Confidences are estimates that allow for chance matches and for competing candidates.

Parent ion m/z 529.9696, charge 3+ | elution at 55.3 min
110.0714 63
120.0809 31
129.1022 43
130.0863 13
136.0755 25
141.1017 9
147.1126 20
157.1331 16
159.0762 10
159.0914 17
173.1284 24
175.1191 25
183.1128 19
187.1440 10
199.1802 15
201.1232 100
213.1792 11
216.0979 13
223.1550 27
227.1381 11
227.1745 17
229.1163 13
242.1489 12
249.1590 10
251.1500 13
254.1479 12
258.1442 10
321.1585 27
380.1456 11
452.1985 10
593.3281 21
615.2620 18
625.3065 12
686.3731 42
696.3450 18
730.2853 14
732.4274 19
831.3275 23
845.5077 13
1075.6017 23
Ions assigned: 147.11: y(1), 732.43: y(6), 845.51: y(7), 1075.60: y(9), 201.12: b(2), 129.10: y(1)-H2O, 130.09: y(1)-NH3, 258.14: y(2)-NH3, 593.33: y(10)-H2O 2+, 183.11: b(2)-H2O, 254.15: b(3)-H2O, 173.13: a(2)
Likeliest peptide: ISALQTELSELKQK (highly likely)
Precursor mass error: -0.6 ppm
Backbone bonds with an ion: 5 of 13
From protein: Uncharacterized protein (DPMN_104256, A0A9D4HA20)
Residues: 51-64
Taxon: Dreissena polymorpha
Measured neutral mass: 1586.887 Da
Order not fixed by the main ion series: I1-S2, A3-Q5, T6-E7, S9-Q13

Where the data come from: Source organism: Dreissena polymorpha. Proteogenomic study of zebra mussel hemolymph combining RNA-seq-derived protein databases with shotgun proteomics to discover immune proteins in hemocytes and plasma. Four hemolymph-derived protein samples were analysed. Proteins were subjected to digestion with trypsin. Instrument for these spectra: Q Exactive.